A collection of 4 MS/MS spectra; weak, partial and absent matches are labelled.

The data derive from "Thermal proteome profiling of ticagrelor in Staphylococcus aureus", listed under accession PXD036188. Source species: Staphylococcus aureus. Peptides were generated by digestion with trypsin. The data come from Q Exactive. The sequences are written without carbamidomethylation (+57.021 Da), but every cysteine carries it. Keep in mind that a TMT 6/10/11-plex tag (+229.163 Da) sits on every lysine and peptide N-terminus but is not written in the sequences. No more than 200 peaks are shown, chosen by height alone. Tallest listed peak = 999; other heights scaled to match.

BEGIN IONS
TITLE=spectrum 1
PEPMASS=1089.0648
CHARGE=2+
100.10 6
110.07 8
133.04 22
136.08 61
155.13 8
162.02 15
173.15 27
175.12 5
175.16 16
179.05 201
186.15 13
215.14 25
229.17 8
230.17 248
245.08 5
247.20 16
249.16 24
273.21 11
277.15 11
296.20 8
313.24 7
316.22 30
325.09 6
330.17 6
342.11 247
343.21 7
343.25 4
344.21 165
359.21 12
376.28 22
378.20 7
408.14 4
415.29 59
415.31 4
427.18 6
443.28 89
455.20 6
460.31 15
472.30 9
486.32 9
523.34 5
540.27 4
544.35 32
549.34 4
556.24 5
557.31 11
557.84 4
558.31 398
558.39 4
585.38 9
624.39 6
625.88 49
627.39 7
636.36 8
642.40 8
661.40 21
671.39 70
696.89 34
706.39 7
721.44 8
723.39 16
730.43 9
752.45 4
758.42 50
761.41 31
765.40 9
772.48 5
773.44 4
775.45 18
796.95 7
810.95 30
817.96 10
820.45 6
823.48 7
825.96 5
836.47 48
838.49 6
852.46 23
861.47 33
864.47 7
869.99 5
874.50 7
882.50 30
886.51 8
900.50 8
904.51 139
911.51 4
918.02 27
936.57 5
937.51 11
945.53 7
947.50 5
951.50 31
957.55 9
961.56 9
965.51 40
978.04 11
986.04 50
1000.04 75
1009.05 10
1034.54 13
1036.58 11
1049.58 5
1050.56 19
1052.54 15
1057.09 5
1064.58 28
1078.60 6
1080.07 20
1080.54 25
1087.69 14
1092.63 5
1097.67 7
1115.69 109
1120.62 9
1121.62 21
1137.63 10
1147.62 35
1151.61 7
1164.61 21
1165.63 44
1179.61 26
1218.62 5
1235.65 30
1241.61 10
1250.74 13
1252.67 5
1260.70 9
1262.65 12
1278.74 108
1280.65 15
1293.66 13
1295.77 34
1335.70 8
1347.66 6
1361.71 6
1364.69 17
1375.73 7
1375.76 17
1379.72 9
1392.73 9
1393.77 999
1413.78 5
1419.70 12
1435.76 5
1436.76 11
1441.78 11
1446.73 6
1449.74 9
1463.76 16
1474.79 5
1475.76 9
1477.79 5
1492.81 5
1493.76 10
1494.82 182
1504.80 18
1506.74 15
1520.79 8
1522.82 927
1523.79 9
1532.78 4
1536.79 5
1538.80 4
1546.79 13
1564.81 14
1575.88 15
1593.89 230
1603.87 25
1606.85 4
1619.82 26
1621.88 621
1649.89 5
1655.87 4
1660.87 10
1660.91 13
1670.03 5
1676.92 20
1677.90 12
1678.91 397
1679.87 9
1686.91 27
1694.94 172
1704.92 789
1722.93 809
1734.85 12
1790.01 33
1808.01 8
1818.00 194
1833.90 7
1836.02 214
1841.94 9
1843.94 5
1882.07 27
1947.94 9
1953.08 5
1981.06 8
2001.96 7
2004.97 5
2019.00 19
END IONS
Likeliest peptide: unknown

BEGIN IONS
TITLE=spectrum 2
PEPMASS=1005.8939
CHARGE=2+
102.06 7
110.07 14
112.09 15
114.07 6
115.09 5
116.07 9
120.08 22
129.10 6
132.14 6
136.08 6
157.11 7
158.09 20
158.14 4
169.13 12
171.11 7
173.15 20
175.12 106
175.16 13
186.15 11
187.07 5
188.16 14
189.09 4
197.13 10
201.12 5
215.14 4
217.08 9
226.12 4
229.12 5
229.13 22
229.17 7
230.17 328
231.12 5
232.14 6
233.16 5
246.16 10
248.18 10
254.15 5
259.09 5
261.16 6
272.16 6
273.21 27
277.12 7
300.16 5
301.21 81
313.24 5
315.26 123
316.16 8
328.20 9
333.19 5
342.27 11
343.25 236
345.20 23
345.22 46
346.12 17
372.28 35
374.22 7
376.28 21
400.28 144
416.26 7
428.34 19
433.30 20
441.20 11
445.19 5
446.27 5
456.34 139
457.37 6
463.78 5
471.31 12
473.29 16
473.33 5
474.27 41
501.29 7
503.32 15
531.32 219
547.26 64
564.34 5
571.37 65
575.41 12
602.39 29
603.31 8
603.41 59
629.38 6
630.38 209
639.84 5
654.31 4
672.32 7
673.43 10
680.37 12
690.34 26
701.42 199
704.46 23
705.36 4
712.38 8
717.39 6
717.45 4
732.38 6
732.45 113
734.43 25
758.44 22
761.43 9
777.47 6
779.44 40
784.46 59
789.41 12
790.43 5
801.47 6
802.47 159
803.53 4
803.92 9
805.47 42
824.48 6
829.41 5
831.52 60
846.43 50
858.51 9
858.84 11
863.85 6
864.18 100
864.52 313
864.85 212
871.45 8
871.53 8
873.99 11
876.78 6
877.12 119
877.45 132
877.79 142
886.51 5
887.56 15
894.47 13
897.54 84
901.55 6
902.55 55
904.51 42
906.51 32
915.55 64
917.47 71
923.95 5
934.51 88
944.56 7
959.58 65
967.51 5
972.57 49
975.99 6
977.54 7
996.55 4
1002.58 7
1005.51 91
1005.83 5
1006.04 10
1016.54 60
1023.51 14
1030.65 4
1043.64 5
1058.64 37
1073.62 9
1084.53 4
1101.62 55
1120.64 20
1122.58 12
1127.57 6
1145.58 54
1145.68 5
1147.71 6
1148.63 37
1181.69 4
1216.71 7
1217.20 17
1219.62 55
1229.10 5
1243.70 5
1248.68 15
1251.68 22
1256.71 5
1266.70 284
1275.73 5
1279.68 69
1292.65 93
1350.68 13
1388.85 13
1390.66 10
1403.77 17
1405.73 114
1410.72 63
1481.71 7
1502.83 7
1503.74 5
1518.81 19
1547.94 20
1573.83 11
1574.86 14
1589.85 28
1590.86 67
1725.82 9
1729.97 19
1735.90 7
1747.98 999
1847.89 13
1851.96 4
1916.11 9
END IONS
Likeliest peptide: no reliable match

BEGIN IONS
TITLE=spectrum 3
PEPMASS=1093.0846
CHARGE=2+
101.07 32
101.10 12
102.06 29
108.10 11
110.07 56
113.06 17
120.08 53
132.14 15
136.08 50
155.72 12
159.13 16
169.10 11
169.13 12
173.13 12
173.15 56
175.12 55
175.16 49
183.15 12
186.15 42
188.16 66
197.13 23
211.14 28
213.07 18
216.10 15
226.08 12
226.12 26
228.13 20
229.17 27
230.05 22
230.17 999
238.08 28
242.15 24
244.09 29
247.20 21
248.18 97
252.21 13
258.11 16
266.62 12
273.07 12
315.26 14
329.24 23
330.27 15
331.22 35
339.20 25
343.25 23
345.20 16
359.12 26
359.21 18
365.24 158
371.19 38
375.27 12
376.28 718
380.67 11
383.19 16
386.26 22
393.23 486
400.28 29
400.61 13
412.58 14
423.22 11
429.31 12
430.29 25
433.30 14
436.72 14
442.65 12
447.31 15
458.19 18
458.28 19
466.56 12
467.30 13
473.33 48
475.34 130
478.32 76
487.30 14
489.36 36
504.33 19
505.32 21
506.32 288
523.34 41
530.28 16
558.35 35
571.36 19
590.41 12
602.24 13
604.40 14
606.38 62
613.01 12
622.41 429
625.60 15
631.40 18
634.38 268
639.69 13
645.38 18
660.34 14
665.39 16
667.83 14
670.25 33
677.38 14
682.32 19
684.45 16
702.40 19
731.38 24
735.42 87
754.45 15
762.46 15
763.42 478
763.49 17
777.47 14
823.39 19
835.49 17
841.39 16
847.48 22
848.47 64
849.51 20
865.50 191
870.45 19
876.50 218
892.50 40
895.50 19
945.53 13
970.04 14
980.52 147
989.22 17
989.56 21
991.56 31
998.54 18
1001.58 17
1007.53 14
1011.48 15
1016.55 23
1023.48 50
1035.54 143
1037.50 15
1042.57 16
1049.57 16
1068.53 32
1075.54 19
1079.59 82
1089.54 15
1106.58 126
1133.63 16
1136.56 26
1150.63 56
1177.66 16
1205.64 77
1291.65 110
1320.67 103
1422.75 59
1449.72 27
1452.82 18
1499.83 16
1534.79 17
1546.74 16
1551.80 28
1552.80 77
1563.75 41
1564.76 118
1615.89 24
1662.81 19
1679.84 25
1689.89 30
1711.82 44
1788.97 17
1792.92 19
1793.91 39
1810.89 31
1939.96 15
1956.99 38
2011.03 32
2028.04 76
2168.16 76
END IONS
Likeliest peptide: YLQEICAVDQNFVK - moderate, 80%
Marked peaks: {"101.07": "imm Q", "102.06": "imm E", "120.08": "imm F", "136.08": "imm Y", "216.10": "int(DQ-CO)", "230.17": "intact tag", "242.15": "int(LQ)", "244.09": "int(DQ)", "258.11": "int(QE)", "365.24": "a1+", "371.19": "int(LQE)", "376.28": "y1+", "393.23": "b1+", "475.34": "y2+", "478.32": "a2+", "506.32": "b2+", "604.40": "y3-H2O+", "606.38": "a3+", "622.41": "y3+", "634.38": "b3+", "735.42": "a4+", "763.42": "b4+", "847.48": "y5-NH3+", "876.50": "b5+", "1422.75": "y10+", "1449.72": "b10+", "1546.74": "b11-NH3+", "1551.80": "y11+", "1563.75": "b11+"}

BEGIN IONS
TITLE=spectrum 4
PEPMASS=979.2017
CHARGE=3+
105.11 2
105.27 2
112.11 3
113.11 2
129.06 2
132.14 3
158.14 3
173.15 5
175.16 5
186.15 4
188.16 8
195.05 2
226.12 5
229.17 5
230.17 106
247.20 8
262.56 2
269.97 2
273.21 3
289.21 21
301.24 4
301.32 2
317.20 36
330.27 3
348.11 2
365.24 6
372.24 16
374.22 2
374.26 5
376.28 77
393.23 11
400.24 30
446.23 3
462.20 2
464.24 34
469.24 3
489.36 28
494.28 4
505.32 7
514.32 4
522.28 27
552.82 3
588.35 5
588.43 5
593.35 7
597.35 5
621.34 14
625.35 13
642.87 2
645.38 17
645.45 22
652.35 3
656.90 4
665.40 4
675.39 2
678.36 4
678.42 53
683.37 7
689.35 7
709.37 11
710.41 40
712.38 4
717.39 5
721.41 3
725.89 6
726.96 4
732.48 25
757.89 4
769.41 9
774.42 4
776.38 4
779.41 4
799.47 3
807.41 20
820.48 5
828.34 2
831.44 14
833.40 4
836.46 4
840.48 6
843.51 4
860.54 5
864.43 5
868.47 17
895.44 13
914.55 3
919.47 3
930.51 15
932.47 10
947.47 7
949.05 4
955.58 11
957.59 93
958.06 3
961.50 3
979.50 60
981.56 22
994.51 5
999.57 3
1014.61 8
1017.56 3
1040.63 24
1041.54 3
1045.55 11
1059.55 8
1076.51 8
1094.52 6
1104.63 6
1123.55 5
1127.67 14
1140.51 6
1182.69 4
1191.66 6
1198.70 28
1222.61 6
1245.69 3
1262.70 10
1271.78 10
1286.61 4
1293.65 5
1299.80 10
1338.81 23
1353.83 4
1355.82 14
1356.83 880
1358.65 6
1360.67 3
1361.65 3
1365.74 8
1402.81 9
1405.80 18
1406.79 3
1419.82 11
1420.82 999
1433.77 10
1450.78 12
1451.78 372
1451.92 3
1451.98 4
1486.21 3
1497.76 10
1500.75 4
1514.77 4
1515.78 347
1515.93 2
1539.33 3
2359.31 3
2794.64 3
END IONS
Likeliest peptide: none found